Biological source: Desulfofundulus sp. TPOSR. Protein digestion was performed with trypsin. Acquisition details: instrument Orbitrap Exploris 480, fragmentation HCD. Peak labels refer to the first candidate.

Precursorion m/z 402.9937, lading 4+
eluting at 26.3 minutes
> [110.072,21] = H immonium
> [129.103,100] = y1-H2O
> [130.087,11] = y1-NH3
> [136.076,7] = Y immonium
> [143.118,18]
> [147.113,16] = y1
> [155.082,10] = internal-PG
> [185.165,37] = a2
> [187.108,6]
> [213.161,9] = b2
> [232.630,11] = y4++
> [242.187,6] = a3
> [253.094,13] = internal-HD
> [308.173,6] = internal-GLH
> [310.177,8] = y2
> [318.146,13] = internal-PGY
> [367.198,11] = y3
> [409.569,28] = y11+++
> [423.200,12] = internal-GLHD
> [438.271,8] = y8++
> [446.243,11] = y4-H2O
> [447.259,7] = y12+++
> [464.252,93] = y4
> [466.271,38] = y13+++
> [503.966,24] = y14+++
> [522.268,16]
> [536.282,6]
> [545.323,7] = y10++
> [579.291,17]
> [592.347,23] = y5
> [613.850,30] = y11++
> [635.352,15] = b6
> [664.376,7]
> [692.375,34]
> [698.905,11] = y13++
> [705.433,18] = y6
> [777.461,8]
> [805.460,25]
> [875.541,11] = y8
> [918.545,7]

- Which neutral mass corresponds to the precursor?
  By the relation M = (m/z − 1.00728) × 4, M is 1607.946 Da.

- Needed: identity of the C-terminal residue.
  The residue is lysine (K).

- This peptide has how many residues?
  Peptide length = 15 residues.

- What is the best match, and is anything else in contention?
  VLGLHDVGLLKPGYK [near certain]

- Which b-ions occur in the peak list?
  b2 and b6.

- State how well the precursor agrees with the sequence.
  The calculated m/z is 402.9923, so the error is +3.6 ppm.